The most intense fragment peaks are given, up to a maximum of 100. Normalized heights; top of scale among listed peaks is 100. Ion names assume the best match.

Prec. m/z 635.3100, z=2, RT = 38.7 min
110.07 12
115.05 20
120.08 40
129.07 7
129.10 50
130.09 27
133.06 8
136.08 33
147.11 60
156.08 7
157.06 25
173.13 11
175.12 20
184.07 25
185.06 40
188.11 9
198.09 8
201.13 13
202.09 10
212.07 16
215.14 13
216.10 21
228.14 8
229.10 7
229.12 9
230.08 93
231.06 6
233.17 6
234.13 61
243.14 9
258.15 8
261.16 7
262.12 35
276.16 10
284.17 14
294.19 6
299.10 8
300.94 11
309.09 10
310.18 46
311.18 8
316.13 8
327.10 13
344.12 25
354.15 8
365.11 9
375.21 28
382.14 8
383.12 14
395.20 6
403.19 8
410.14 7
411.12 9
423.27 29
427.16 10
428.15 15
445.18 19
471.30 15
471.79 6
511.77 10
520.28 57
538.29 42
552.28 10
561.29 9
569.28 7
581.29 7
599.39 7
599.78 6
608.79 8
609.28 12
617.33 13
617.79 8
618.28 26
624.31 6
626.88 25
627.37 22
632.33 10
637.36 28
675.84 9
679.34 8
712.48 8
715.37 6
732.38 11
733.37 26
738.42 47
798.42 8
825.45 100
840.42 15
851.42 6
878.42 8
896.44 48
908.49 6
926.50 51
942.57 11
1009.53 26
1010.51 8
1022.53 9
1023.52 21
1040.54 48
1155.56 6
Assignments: 129.10 is y1-H2O | 130.09 is y1-NH3 | 136.08 is immonium Y | 147.11 is y1 | 173.13 is int(TV-CO) | 188.11 is int(NT-CO) | 198.09 is int(NT-H2O) | 201.13 is int(TV) | 202.09 is a2 | 212.07 is b2-H2O | 216.10 is int(NT) | 229.12 is int(DL) | 230.08 is b2 | 310.18 is y2 | 316.13 is a3 | 327.10 is b3-NH3 | 344.12 is b3 | 403.19 is int(STVD) | 423.27 is y3 | 427.16 is b4-H2O | 428.15 is b4-NH3 | 445.18 is b4 | 511.77 is y9-H2O^2 | 520.28 is y4-H2O | 538.29 is y4 | 637.36 is y5 | 738.42 is y6 | 825.45 is y7 | 908.49 is y8-H2O | 926.50 is y8 | 1022.53 is y9-H2O | 1023.52 is y9-NH3 | 1040.54 is y9 | 1155.56 is y10
Sequence: NN(deam)NTSTVDLYK
Match confidence: 75%
Next best: N(deam)NNTSTVDLYK 20%
Same sequence; the site is what is uncertain.

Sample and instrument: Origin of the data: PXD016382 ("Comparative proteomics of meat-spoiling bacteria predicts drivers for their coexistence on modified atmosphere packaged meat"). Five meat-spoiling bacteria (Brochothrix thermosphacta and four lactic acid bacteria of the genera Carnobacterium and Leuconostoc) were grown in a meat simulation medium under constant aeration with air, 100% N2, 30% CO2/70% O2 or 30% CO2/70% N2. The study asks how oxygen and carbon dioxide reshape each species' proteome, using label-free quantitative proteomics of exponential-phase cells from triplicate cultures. Sample conditions: material: bacterial cells; medium: meat simulation medium; time: exponential growth phase. Protease used: trypsin. How were the spectra acquired? On Q Exactive HF-X, using HCD.